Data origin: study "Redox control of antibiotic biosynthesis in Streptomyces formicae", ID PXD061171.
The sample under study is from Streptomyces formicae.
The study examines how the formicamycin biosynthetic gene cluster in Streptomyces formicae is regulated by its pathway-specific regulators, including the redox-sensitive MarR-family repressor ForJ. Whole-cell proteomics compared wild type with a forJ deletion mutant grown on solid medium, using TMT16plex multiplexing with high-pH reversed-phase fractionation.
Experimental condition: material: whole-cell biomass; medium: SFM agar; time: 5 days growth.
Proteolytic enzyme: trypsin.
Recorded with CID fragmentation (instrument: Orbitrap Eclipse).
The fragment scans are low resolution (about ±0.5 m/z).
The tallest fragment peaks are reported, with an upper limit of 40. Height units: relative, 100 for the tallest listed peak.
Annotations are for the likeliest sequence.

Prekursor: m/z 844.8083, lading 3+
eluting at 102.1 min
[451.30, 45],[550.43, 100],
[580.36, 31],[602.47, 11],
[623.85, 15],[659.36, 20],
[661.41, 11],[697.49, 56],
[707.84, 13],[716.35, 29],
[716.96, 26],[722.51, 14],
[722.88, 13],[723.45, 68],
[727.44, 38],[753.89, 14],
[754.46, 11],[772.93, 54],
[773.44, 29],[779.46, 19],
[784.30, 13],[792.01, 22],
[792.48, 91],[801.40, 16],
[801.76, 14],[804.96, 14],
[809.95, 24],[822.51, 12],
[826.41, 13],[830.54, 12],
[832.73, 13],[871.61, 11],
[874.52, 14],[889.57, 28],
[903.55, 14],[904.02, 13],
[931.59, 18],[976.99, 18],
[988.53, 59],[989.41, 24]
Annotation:
- y1+, 451.30
- y2+, 580.36
- y3+, 727.44
- y4+, 874.52
- y5+, 931.59
- y6+, 988.53
- y13++, 822.51
- b3+, 602.47
- b6+, 889.57
- b9++, 623.85
- b10++, 659.36
- b12++, 716.35
- b13++, 772.93
- b14++, 801.40
- b16++, 903.55
- b17++, 976.99
- b14-H2O++, 792.48
- a4+, 661.41
- y6+ M+1, 989.41
Top hit: (tmtpro)-VVVSTVWNGAGGIGGFFEK(tmtpro)
Reliability: very high, 99%
Formula: C106[13C]14H184N24[15N]4O31
Error: -0.1 ppm
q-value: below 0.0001
Species: Streptomyces formicae
Precursor neutral mass: 2531.403 Da